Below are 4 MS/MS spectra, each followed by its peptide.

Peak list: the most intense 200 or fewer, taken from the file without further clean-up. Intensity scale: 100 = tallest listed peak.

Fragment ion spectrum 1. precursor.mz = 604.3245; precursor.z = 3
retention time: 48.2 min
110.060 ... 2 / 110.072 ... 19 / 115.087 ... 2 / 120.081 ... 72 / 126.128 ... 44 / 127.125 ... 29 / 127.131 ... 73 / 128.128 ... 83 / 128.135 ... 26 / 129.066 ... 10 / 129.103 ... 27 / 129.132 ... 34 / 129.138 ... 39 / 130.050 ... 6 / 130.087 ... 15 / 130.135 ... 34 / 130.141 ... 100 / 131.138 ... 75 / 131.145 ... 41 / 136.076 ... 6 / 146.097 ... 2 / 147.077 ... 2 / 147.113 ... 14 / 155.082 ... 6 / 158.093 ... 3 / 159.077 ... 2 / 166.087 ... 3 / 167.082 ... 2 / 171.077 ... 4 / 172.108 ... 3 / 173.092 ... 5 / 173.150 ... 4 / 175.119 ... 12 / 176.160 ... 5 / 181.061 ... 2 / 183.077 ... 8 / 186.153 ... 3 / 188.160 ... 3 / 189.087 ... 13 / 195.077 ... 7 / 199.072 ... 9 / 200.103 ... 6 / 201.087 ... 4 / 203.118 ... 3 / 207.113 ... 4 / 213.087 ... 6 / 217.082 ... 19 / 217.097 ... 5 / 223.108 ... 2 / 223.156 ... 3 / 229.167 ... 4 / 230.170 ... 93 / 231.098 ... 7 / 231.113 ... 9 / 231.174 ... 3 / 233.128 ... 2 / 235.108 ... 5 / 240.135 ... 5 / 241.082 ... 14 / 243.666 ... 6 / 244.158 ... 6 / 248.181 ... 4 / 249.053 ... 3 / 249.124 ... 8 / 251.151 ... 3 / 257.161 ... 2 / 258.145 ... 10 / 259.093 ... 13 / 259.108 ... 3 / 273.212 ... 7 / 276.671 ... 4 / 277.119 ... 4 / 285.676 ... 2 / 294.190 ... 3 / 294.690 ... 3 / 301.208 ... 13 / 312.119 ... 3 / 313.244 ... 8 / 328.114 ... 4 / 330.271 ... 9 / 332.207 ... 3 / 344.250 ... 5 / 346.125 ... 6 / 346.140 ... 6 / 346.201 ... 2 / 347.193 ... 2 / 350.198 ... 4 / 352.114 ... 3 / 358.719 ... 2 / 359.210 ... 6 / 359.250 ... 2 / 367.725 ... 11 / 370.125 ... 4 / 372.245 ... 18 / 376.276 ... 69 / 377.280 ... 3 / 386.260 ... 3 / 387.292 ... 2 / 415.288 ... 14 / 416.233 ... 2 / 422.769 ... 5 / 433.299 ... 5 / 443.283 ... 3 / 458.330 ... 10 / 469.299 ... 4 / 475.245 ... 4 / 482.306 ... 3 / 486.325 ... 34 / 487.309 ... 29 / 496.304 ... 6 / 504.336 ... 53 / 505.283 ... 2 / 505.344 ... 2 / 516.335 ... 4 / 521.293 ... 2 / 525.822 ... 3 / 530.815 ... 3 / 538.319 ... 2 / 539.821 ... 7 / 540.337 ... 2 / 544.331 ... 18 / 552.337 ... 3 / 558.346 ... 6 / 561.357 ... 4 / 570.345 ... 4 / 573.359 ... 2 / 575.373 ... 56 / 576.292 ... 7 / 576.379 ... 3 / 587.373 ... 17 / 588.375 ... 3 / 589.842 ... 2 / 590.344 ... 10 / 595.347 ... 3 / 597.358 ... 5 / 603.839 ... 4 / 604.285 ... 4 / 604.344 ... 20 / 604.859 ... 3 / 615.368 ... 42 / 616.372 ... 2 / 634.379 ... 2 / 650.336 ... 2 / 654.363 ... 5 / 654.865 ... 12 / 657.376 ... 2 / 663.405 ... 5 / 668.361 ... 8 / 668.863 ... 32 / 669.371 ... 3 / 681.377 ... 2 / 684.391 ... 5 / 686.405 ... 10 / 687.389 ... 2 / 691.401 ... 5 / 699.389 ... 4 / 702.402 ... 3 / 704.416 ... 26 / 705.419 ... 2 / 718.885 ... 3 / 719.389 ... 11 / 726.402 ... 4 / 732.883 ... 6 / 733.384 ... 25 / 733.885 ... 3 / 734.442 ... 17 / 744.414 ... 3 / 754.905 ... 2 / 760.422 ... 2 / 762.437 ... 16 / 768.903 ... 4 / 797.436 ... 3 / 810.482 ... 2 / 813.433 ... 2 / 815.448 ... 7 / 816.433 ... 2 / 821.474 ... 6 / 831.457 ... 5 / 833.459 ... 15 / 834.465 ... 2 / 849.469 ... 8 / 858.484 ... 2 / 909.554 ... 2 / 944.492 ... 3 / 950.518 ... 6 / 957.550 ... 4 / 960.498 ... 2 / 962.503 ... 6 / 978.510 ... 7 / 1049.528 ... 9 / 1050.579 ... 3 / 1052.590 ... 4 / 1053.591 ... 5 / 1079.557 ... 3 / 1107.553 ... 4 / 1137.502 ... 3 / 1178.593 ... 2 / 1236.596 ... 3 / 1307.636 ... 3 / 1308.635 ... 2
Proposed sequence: AGK[+229.1629]EFSEEEAQK[+229.1629] 99%
Formula: C73[13C]8H129N17[15N]2O27; Calculated monoisotopic mass: 1809.9514 Da; Measured neutral mass: 1809.952 Da
Peak identities:
ion	m/z
F immonium	120.08
tag reporter	126.13
tag reporter	127.13
tag reporter	127.13
tag reporter	128.13
tag reporter	128.14
tag reporter	129.13
tag reporter	129.14
tag reporter	130.14
tag reporter	130.14
tag reporter	131.14
tag reporter	131.15
AQ-CO internal	172.11
EA-CO internal	173.09
EA-H2O internal	183.08
SE-CO internal	189.09
SE-H2O internal	199.07
AQ internal	200.10
EA internal	201.09
FS-CO internal	207.11
SE internal	217.08
FS-H2O internal	217.10
intact tag	230.17
EE-CO internal	231.10
intact tag isotope	231.17
FS internal	235.11
EE-H2O internal	241.08
b3++	243.67
y2-NH3++	244.16
EF-CO internal	249.12
EE internal	259.09
EF-H2O internal	259.11
EF internal	277.12
SEE-H2O internal	328.11
SEE internal	346.13
y1-NH3	359.25
y1	376.28
y1 isotope	377.28
GK[+229.1629]-CO internal	387.29
GK[+229.1629] internal	415.29
b6-H2O++	416.23
a3	458.33
b3-NH3	469.30
b3	486.33
y2-NH3	487.31
y2	504.34
y2 isotope	505.34
GK[+229.1629]E internal	544.33
y3-NH3	558.35
y3	575.37
y3 isotope	576.38
a4	587.37
a4 isotope	588.38
b4-H2O	597.36
b4	615.37
b4 isotope	616.37
K[+229.1629]EF internal	634.38
y4-H2O	686.41
y4-NH3	687.39
GK[+229.1629]EF internal	691.40
y4	704.42
y4 isotope	705.42
a5	734.44
b5	762.44
y5-H2O	815.45
y5-NH3	816.43
a6	821.47
b6-H2O	831.46
y5	833.46
y5 isotope	834.47
b6	849.47
y6-H2O	944.49
a7	950.52
b7-H2O	960.50
y6	962.50
b7	978.51
y7	1049.53
a8	1079.56
b8	1107.55
y8-H2O	1178.59
b9	1236.60
b10	1307.64
b10 isotope	1308.64

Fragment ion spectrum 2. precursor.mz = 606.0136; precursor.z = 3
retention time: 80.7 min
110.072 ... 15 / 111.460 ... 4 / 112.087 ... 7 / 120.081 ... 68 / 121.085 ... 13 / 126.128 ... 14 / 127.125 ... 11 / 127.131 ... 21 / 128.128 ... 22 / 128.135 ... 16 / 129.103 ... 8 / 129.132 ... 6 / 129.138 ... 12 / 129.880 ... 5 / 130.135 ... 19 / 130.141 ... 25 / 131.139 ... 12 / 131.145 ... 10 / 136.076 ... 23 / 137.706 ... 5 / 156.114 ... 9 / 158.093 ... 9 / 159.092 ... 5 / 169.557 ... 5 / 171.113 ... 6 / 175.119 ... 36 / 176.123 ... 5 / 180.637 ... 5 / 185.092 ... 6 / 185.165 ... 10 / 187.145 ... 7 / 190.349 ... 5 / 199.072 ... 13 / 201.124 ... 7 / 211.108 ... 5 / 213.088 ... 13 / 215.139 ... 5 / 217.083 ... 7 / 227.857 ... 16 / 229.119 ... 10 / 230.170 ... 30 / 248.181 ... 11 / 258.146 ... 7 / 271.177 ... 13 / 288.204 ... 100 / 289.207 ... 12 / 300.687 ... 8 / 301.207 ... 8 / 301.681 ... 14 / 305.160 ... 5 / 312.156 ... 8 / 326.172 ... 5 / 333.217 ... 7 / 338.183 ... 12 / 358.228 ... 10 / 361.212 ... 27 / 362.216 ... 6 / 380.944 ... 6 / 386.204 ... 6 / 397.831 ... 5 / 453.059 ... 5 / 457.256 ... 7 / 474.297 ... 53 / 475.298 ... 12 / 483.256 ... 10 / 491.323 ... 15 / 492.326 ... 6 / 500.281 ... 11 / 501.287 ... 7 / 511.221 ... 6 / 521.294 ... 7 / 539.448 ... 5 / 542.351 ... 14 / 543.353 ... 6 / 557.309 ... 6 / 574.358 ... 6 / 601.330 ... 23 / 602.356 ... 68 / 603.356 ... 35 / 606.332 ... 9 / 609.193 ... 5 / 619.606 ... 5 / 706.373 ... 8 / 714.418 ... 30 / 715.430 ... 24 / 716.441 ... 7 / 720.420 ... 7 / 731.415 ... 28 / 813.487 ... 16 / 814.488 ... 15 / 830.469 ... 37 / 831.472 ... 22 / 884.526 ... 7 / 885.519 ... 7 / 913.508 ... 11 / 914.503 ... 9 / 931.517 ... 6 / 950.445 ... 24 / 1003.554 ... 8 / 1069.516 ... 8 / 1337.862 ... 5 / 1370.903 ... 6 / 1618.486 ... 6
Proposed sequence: [+229.1629]-MLQLDTAVITPDLR picked at isotope +1 99%
Formula: C77[13C]4H140N19[15N]O24S; Calculated monoisotopic mass: 1814.0175 Da; Measured neutral mass: 1815.019 Da (M+1 peak)
Peak identities:
ion	m/z
R-NH3 immonium	112.09
tag reporter	126.13
tag reporter	127.13
tag reporter	127.13
tag reporter	128.13
tag reporter	128.14
tag reporter	129.13
tag reporter	129.14
tag reporter	130.14
tag reporter	130.14
tag reporter	131.14
tag reporter	131.15
y1-NH3	158.09
AV internal	171.11
y1	175.12
y1 isotope	176.12
PD-CO internal	185.09
IT-CO internal	187.15
DT-H2O internal	199.07
LD-CO internal	201.12
PD internal	213.09
IT internal	215.14
DT internal	217.08
LD internal	229.12
intact tag	230.17
y2-NH3	271.18
y2	288.20
y2 isotope	289.21
PDL internal	326.17
a1	333.22
b1	361.21
b1 isotope	362.22
y3-NH3	386.20
b2	474.30
b2 isotope	475.30
y4-NH3	483.26
y4	500.28
y4 isotope	501.29
a3	574.36
y5	601.33
b3	602.36
b3 isotope	603.36
y6	714.42
y7	813.49
y7 isotope	814.49
b5	830.47
b5 isotope	831.47
y8	884.53
b6-H2O	913.51
b6	931.52

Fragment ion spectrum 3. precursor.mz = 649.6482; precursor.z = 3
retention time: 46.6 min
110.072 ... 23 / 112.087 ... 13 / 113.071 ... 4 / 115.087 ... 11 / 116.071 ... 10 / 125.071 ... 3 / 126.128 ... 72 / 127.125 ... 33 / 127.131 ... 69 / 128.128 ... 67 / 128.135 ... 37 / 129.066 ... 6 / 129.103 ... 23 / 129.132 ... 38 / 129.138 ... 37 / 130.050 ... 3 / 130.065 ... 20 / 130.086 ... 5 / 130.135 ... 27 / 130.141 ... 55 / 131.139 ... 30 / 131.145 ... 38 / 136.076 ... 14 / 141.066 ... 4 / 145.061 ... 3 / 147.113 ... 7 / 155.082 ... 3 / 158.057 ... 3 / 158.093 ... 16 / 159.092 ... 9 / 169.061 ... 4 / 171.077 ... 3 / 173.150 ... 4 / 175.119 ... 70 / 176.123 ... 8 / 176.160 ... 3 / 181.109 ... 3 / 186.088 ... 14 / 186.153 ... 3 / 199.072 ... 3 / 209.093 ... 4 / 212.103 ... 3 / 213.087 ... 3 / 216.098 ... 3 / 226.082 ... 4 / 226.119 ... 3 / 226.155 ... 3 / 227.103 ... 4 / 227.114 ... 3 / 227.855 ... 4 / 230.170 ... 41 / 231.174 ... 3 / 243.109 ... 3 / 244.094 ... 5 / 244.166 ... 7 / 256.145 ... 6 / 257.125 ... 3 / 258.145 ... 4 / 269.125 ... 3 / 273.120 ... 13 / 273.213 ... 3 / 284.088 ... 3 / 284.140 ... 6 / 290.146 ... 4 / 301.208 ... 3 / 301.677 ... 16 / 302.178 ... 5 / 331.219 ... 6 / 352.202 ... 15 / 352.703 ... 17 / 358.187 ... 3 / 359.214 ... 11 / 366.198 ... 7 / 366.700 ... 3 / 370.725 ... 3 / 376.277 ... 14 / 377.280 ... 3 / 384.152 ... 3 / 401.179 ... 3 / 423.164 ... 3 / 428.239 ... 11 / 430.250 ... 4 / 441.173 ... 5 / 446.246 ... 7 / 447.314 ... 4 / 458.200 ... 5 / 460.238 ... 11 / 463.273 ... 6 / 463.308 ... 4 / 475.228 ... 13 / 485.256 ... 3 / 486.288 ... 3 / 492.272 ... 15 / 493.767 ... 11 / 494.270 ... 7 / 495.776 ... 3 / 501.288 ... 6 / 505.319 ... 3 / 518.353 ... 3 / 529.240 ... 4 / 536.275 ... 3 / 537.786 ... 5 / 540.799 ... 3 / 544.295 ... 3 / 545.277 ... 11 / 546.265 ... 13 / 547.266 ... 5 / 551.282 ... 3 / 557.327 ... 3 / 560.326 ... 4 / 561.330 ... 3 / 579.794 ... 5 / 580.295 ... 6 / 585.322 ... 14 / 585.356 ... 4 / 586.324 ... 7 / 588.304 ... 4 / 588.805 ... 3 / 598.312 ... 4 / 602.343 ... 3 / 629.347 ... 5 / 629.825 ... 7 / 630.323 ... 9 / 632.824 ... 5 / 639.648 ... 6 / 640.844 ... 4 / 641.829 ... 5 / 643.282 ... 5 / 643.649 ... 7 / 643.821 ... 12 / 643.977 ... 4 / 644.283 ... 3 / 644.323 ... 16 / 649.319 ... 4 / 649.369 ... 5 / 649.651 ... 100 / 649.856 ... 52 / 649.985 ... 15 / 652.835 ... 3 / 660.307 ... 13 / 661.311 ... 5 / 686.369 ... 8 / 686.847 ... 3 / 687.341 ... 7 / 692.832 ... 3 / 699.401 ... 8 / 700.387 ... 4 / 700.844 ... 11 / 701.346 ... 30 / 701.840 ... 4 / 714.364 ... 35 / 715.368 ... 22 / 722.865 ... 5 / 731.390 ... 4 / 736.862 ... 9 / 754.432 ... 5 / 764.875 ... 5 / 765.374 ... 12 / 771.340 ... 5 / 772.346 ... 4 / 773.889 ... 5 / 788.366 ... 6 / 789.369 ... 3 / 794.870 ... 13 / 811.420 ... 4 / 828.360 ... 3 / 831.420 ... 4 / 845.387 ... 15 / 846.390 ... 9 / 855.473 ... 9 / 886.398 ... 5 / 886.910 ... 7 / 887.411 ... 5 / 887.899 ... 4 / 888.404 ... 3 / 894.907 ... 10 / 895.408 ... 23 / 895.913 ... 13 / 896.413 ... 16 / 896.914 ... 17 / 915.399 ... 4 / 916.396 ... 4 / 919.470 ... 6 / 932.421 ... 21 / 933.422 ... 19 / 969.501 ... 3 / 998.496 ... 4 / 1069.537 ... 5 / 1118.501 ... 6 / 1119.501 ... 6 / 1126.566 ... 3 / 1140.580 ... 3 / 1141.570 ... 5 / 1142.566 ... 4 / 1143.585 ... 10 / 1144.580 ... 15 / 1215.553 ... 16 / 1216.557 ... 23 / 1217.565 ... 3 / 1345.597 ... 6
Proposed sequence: [+229.1629]-ESREPWSGQNAGQDR picked at isotope +1 99%
Formula: C77[13C]4H125N26[15N]O29; Calculated monoisotopic mass: 1944.9241 Da; Measured neutral mass: 1945.923 Da (M+1 peak)
Peak identities:
ion	m/z
R-NH3 immonium	112.09
tag reporter	126.13
tag reporter	127.13
tag reporter	127.13
tag reporter	128.13
tag reporter	128.14
tag reporter	129.13
tag reporter	129.14
tag reporter	130.14
tag reporter	130.14
tag reporter	131.14
tag reporter	131.15
y1-NH3	158.09
W immonium	159.09
y1	175.12
y1 isotope	176.12
intact tag	230.17
intact tag isotope	231.17
NAG internal	243.11
AGQ internal	257.13
y2-NH3	273.12
y2	290.15
b3++	301.68
b3++ isotope	302.18
a1	331.22
b1	359.21
b4++	366.20
b4++ isotope	366.70
y3-NH3	401.18
b2-H2O	428.24
b2	446.25
y4-NH3	458.20
y4	475.23
y5-NH3	529.24
y5	546.27
y5 isotope	547.27
b7++	551.28
b8++	579.79
b8++ isotope	580.30
b3-NH3	585.32
b3-NH3 isotope	586.32
b3	602.34
y6-NH3	643.28
b9++	643.82
b9++ isotope	644.32
p+++	649.32
p+++ isotope	649.65
p+++ 2nd isotope	649.99
y6	660.31
y6 isotope	661.31
b10++	700.84
b10++ isotope	701.35
b4-NH3	714.36
b4-NH3 isotope	715.37
b4	731.39
b12++	764.88
b12++ isotope	765.37
y7-NH3	771.34
y7-NH3 isotope	772.35
y7	788.37
y7 isotope	789.37
b5-NH3	811.42
y8-NH3	828.36
y8	845.39
y8 isotope	846.39
y9-NH3	915.40
y9-NH3 isotope	916.40
y9	932.42
y9 isotope	933.42
y10	1118.50
y10 isotope	1119.50
y11	1215.55
y11 isotope	1216.56
y11 2nd isotope	1217.57

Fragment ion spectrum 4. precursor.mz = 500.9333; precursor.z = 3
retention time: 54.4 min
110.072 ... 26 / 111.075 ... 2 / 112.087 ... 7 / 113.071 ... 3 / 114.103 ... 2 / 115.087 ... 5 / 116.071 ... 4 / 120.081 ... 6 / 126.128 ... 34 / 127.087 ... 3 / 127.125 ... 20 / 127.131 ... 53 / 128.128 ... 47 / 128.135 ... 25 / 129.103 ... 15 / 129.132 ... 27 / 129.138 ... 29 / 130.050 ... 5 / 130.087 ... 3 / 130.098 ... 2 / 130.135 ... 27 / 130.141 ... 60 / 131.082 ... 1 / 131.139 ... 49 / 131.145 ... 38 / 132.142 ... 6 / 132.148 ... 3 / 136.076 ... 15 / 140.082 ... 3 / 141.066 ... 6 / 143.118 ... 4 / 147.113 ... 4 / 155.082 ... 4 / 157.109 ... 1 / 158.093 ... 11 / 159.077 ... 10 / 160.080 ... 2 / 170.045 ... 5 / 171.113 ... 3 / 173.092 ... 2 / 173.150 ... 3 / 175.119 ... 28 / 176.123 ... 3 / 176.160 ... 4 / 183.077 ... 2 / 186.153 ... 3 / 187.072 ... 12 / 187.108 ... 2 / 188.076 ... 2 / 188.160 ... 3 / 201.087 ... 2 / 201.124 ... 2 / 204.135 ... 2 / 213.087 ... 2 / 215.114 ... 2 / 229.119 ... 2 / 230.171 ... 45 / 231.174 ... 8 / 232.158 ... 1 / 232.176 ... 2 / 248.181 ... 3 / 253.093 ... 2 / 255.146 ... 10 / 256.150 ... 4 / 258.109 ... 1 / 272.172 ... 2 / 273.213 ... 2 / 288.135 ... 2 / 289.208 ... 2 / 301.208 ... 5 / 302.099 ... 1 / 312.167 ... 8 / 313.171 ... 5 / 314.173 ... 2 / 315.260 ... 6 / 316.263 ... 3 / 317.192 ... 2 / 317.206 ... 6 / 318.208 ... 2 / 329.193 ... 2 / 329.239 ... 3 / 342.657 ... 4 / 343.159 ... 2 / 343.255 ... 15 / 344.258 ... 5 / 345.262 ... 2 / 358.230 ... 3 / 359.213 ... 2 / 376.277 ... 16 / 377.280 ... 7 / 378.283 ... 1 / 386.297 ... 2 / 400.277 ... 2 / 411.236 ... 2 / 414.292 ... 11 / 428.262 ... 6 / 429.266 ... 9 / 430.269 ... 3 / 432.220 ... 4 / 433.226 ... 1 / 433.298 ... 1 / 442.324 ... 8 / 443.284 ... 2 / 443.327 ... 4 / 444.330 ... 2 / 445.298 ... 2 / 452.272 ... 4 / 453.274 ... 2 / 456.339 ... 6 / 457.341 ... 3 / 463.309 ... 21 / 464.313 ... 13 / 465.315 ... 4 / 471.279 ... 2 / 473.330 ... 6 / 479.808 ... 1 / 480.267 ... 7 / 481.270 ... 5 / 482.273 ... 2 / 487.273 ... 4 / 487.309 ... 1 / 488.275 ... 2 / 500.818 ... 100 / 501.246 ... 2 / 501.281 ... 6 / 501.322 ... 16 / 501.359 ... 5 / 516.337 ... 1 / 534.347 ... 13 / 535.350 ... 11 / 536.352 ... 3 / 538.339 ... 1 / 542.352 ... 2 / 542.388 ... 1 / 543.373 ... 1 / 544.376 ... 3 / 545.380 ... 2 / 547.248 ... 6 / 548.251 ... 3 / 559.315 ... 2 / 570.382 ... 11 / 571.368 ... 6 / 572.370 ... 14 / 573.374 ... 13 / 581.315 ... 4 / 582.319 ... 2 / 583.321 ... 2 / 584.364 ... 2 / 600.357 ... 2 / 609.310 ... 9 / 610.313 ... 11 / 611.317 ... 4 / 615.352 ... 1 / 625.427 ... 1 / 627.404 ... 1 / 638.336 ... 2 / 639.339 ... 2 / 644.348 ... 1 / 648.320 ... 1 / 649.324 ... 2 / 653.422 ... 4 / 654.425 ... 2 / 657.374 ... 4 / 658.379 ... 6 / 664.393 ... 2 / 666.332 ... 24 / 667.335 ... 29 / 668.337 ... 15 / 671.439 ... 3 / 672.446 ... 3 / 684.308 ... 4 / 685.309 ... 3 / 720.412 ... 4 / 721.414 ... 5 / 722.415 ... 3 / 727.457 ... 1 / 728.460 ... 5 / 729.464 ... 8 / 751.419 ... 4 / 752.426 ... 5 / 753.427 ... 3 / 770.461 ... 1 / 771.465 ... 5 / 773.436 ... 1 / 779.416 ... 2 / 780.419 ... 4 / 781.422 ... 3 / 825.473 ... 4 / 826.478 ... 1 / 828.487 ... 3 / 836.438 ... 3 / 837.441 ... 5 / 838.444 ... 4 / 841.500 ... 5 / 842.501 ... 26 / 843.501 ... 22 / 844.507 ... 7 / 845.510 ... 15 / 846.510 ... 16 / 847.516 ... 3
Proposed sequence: [+229.1629]-LLNM[+15.9949]VHDDAAR picked at isotope +1 99%
Formula: C60[13C]4H107N18[15N]O20S; Calculated monoisotopic mass: 1498.7765 Da; Measured neutral mass: 1499.778 Da (M+1 peak)
Peak identities:
ion	m/z
H immonium	110.07
H immonium isotope	111.08
R-NH3 immonium	112.09
tag reporter	126.13
tag reporter	127.13
tag reporter	127.13
tag reporter	128.13
tag reporter	128.14
tag reporter	129.13
tag reporter	129.14
tag reporter	130.14
tag reporter	130.14
tag reporter	131.14
tag reporter	131.15
tag reporter isotope	132.14
tag reporter isotope	132.15
y1-H2O	157.11
y1-NH3	158.09
y1	175.12
y1 isotope	176.12
intact tag	230.17
intact tag isotope	231.17
intact tag 2nd isotope	232.18
a1	315.26
a1 isotope	316.26
y3	317.19
y6++	342.66
y6++ isotope	343.16
b1	343.26
b1 isotope	344.26
b1 2nd isotope	345.26
y4	432.22
y4 isotope	433.23
b2	456.34
b2 isotope	457.34
a3	542.39
y5	547.25
y5 isotope	548.25
b3	570.38
b4-CH4SO	653.42
b4-CH4SO isotope	654.43
y6	684.31
y6 isotope	685.31

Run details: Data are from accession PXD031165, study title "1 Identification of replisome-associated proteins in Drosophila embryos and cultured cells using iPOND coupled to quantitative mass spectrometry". The sample material stems from Drosophila melanogaster. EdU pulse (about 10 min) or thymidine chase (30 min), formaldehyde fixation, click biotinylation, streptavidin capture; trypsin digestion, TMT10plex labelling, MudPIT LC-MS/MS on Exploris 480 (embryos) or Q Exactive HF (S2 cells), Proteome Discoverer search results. The sample: extract: iPOND streptavidin pull-down of EdU-labelled nascent chromatin; multiplexed conditions: EdU pulse and thymidine chase replicates. Cleavage enzyme: trypsin. MS/MS fragmentation: HCD.